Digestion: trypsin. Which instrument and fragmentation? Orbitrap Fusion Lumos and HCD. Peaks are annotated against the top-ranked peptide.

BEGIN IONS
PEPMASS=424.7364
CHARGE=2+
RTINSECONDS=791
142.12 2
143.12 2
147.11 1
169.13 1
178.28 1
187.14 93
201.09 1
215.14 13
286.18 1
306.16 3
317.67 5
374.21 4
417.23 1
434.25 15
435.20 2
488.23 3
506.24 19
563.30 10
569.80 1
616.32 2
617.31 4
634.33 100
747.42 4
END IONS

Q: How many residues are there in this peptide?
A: 7 amino acid residues.

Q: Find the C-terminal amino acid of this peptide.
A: K, lysine.

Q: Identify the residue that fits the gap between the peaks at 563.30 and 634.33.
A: The step is 71.03; alanine (A) has residue mass 71.04 and matches it.

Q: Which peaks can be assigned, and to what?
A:
147.11	y1 +K
434.25	y3 +MR
563.30	y4 +E
634.33	y5 +A
317.67	y5^2
747.42	y6 +I
374.21	y6^2
215.14	b2 +TI
286.18	b3 +A
417.23	y3-NH3
616.32	y5-H2O
617.31	y5-NH3
187.14	a2
201.09	int. AE
488.23	int. AEMR

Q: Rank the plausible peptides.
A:
#1 TIAEMRK [99%]

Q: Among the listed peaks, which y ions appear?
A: y1, y3, y4, y5 and y6.

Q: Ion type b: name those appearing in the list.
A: b2 and b3.